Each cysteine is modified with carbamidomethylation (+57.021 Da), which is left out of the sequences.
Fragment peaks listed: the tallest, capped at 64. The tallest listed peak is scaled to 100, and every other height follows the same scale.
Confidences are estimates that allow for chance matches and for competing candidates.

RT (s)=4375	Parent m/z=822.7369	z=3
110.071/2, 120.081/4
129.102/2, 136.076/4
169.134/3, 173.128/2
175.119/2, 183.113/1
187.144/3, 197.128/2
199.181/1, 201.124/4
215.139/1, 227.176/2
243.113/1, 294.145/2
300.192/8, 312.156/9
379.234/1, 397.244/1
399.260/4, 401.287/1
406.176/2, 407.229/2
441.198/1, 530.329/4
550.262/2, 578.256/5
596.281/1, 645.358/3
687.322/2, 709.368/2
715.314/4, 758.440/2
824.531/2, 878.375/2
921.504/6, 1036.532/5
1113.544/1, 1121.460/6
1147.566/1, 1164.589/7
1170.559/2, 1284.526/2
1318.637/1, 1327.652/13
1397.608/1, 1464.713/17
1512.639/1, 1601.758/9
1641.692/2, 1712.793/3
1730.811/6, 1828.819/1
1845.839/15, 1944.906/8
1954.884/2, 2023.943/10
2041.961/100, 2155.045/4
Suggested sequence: (pyro)-QVTLPVDEHHYQDYLDEILR (secure)
Modifications: cyclisation to pyroglutamate on the N-terminus
Calculated mass: 2465.1863 Da
Error: +1.0 ppm
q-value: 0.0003
Observed mass: 2465.189 Da
Order not fixed by the main ion series: Q1-T3
Ions assigned: {"2041.961": "y16+", "1464.713": "y11+", "1845.839": "y14+", "1327.652": "y10+", "2023.943": "y16-H2O+", "312.156": "b3+", "1601.758": "y12+", "1944.906": "y15+", "1164.589": "y9+", "1730.811": "y13+", "921.504": "y7+", "1036.532": "y8+", "578.256": "PVDEH internal", "530.329": "y4+", "136.076": "imm. Y", "201.124": "VT internal", "715.314": "PVDEHH internal", "2155.045": "y17+", "645.358": "y5+", "169.134": "PV-CO internal", "187.144": "TL-CO internal", "1712.793": "y13-H2O+", "110.071": "imm. H", "758.440": "y6+", "175.119": "y1+", "294.145": "b3-H2O+", "407.229": "b4-H2O+", "227.176": "IL internal", "173.128": "VT-CO internal", "197.128": "PV internal", "183.113": "a2+", "199.181": "IL-CO internal", "1147.566": "y9-NH3+", "441.198": "PVDE internal", "215.139": "TL internal", "1828.819": "y14-NH3+", "401.287": "y3+"}

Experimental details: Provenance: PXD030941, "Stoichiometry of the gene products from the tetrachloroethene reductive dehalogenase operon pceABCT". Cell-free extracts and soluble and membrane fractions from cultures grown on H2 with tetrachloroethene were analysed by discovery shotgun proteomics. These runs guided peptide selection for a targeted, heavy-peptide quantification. Cleaved with trypsin. Source instrument: Orbitrap Exploris 480.